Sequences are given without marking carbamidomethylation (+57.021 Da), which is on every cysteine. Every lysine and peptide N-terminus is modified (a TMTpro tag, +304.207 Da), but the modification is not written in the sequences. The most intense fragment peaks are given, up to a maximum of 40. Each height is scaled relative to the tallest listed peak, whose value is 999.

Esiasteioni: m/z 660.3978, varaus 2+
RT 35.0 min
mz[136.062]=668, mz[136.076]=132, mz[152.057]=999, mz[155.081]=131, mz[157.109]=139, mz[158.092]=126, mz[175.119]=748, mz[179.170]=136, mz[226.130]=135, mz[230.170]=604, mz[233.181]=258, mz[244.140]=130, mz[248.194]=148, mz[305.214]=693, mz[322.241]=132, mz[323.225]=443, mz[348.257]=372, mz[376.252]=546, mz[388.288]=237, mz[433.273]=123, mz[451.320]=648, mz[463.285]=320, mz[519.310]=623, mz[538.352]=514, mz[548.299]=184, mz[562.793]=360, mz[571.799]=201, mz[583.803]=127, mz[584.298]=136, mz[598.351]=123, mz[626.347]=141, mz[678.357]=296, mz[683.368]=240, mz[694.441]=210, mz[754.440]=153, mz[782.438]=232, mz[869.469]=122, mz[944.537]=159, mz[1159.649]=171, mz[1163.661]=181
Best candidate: ASYGVSK 0.99
Molecular formula: C47[13C]14H100N10[15N]4O17
Theoretical neutral mass: 1318.7742 Da
Precursor mass error: +5.2 ppm
Explained intensity: 38%
Bond coverage: 6 of 6
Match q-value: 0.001
Protein: Heterogeneous nuclear ribonucleoprotein U (Hnrnpu, Q8VEK3)
Residues: 301-307
Protein's organism: Mus musculus
Residues whose order the peaks leave open: none
Identified fragments:
mz[136.062]=668 = ?, mz[136.076]=132 = Imm-Y, mz[152.057]=999 = ?, mz[155.081]=131 = ?, mz[157.109]=139 = ?, mz[158.092]=126 = ?, mz[175.119]=748 = ?, mz[179.170]=136 = ?, mz[226.130]=135 = ?, mz[230.170]=604 = ?, mz[233.181]=258 = ?, mz[244.140]=130 = ?, mz[248.194]=148 = ?, mz[305.214]=693 = whole tag, mz[322.241]=132 = ?, mz[323.225]=443 = ?, mz[348.257]=372 = a1, mz[376.252]=546 = b1, mz[388.288]=237 = ?, mz[433.273]=123 = ?, mz[451.320]=648 = y1, mz[463.285]=320 = b2, mz[519.310]=623 = ?, mz[538.352]=514 = y2, mz[548.299]=184 = ?, mz[562.793]=360 = ?, mz[571.799]=201 = ?, mz[583.803]=127 = ?, mz[584.298]=136 = ?, mz[598.351]=123 = a3, mz[626.347]=141 = b3, mz[678.357]=296 = ?, mz[683.368]=240 = b4, mz[694.441]=210 = y4, mz[754.440]=153 = a5, mz[782.438]=232 = b5, mz[869.469]=122 = b6, mz[944.537]=159 = y6, mz[1159.649]=171 = ?, mz[1163.661]=181 = ?

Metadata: Source species: Mus musculus. Recorded for this sample: run type: fraction series; material: leukemia cells from xenograft; health: CRLF2-rearranged Ph-like B-cell acute lymphoblastic leukemia; treatment: ruxolitinib in vivo; extract: TiO2 phosphopeptide enrichment; mixed channels: ruxolitinib 0, 3, 7, 28, 56 days in two xenograft models; fraction: 14. The proteins were cleaved with trypsin. Instrument and fragmentation method: Q Exactive HF, HCD.